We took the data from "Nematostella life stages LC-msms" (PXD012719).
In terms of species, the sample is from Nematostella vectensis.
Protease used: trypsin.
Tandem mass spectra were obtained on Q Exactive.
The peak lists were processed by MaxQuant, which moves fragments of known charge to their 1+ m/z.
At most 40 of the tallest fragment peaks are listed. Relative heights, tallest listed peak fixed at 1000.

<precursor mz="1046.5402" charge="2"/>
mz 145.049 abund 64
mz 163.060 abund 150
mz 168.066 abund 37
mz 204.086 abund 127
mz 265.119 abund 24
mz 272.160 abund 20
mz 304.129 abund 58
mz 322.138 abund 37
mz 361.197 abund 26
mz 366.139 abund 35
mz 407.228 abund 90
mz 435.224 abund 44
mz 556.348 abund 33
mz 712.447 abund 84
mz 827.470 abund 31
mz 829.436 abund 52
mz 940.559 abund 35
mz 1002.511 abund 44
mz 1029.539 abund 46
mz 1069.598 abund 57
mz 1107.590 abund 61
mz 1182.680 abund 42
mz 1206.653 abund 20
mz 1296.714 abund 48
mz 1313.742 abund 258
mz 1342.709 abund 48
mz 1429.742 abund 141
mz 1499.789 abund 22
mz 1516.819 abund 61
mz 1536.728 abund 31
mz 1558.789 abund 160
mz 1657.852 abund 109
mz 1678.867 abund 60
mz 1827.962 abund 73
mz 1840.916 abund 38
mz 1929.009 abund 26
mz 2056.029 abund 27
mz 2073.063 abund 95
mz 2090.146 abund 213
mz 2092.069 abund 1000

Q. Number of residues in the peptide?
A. Its length is 18 residues.

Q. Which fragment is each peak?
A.
mz,ion
556.348,y5
712.447,y6 +R
827.470,y7 +D
940.559,y8 +L
1069.598,y9 +E
1182.680,y10 +I
1342.709,y11 +C[+57.0215]
1429.742,y12 +S
1558.789,y13 +E
1657.852,y14 +V
829.436,y14++
1827.962,y16 +GI
1929.009,y17 +T
265.119,b2 +YT
322.138,b3 +G
435.224,b4 +I
1536.728,b13
304.129,b3-H2O
407.228,a4
2092.069,parent
272.160,int. TGI

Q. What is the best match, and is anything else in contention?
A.
#1 YTGIVESC[+57.0215]IELDRPIQAK, 0.99

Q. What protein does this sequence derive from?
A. Uncharacterized protein (NEMVEDRAFT_v1g241065, A7RVX8), residues 6 to 23; it is shared, with other genes numbering 1.

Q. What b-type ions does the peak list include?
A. b2, b3, b4 and b13.

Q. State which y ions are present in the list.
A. y5, y6, y7, y8, y9, y10, y11, y12, y13, y14, y16 and y17.

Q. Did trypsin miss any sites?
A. None were missed.